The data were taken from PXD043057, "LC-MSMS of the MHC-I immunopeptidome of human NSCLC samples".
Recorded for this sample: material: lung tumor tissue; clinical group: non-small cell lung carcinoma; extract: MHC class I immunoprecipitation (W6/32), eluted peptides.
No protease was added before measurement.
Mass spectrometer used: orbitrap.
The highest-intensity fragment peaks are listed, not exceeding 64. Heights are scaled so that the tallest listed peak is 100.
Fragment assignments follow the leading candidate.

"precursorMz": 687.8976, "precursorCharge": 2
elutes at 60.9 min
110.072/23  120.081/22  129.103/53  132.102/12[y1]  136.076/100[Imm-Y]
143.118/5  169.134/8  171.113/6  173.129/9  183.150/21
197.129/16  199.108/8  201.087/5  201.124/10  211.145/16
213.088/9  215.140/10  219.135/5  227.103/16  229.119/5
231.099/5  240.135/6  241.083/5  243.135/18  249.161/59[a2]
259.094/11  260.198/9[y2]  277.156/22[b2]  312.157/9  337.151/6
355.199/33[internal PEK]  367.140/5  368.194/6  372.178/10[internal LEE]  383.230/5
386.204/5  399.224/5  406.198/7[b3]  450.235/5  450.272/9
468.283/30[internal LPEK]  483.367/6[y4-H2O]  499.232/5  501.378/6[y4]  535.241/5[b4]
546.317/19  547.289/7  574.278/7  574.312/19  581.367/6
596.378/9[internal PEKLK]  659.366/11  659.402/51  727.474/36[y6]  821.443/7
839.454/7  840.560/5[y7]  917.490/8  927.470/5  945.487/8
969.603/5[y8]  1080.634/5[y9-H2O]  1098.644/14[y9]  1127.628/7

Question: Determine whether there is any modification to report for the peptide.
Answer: None to report.

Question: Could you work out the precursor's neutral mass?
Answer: In daltons, 1373.781, from (m/z − 1.00728) × 2.

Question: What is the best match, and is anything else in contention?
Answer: YLEELPEKLKL
Confidence: 99%